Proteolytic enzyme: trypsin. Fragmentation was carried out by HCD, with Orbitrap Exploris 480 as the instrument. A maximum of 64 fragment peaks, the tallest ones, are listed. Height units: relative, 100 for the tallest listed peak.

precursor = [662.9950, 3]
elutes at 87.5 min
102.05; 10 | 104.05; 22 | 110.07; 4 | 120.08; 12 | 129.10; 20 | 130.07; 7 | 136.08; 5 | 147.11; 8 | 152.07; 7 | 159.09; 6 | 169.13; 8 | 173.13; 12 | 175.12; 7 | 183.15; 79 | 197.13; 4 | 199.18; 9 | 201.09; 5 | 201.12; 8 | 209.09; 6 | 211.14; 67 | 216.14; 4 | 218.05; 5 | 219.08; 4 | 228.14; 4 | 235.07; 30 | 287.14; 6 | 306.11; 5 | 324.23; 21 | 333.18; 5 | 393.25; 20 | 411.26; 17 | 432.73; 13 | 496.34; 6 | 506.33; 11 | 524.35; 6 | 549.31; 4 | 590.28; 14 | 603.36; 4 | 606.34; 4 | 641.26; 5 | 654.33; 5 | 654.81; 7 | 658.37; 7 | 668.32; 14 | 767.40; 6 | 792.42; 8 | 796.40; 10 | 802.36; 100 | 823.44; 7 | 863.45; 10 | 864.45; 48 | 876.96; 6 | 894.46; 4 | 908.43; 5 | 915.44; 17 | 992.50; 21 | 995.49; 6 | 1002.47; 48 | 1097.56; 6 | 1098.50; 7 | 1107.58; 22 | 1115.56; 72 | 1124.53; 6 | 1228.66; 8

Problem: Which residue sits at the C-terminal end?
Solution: It is lysine (K).

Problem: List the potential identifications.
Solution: LVHQAGWAEMPVSTFADK
Certainty: 99%
Lower-ranked matches: none found

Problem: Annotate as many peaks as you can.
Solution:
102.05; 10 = imm. E | 104.05; 22 = imm. M | 110.07; 4 = imm. H | 120.08; 12 = imm. F | 129.10; 20 = y1-H2O+ | 130.07; 7 = n/a | 136.08; 5 = n/a | 147.11; 8 = y1+ | 152.07; 7 = n/a | 159.09; 6 = imm. W | 169.13; 8 = n/a | 173.13; 12 = n/a | 175.12; 7 = n/a | 183.15; 79 = n/a | 197.13; 4 = n/a | 199.18; 9 = n/a | 201.09; 5 = n/a | 201.12; 8 = n/a | 209.09; 6 = n/a | 211.14; 67 = n/a | 216.14; 4 = n/a | 218.05; 5 = n/a | 219.08; 4 = n/a | 228.14; 4 = n/a | 235.07; 30 = n/a | 287.14; 6 = n/a | 306.11; 5 = n/a | 324.23; 21 = n/a | 333.18; 5 = y3+ | 393.25; 20 = n/a | 411.26; 17 = n/a | 432.73; 13 = y8++ | 496.34; 6 = n/a | 506.33; 11 = n/a | 524.35; 6 = n/a | 549.31; 4 = b5+ | 590.28; 14 = n/a | 603.36; 4 = n/a | 606.34; 4 = b6+ | 641.26; 5 = n/a | 654.33; 5 = n/a | 654.81; 7 = n/a | 658.37; 7 = n/a | 668.32; 14 = y6+ | 767.40; 6 = y7+ | 792.42; 8 = b7+ | 796.40; 10 = n/a | 802.36; 100 = n/a | 823.44; 7 = n/a | 863.45; 10 = b8+ | 864.45; 48 = y8+ | 876.96; 6 = n/a | 894.46; 4 = n/a | 908.43; 5 = n/a | 915.44; 17 = n/a | 992.50; 21 = b9+ | 995.49; 6 = y9+ | 1002.47; 48 = n/a | 1097.56; 6 = n/a | 1098.50; 7 = n/a | 1107.58; 22 = n/a | 1115.56; 72 = n/a | 1124.53; 6 = y10+ | 1228.66; 8 = n/a

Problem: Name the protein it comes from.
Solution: Uncharacterized protein (RL1573, Q1MIZ2, Rhizobium johnstonii), residues 117 to 134 (other genes whose proteins hold it: 9).